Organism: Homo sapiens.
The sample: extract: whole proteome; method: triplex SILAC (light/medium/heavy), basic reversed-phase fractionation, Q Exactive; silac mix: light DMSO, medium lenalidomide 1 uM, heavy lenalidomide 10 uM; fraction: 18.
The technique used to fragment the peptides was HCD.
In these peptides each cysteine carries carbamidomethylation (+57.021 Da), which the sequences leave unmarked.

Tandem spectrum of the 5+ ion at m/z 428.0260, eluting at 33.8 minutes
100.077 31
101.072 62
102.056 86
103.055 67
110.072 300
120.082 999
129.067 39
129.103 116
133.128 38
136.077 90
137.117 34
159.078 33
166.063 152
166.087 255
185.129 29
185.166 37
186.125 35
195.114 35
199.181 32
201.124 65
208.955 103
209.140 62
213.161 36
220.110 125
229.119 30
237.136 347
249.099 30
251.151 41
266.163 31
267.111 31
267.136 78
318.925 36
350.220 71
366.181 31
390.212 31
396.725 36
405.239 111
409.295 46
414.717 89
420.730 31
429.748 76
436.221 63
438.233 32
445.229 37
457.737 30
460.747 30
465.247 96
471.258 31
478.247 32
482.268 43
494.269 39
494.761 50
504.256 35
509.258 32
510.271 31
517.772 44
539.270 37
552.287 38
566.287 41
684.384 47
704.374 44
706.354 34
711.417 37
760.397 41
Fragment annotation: 101.07 immonium Q, 102.06 immonium E, 110.07 immonium H, 120.08 immonium F, 166.09 y1, 201.12 internal-LD-CO, 209.14 a2, 229.12 internal-LD, 237.14 b2, 249.10 internal-EH-H2O, 251.15 internal-HL, 266.16 internal-HK, 267.11 internal-EH, 267.14 y2, 350.22 b3, 366.18 internal-HLD, 396.73 b7++, 436.22 y7-H2O++, 445.23 y7++, 460.75 b8++, 465.25 b4, 494.76 y8++, 509.26 b9-NH3++, 517.77 b9++, 566.29 b10-NH3++, 760.40 y6
Hits:
* VHLDKAQQNNVEHKVETF - 99%
Mods: none
Calculated mass: 2135.0760 Da
Protein match: Small ribosomal subunit protein eS7 (RPS7, P62081)
Taxon: Homo sapiens
Residues whose order the peaks leave open: V1-H2, K5-Q7, H13-E16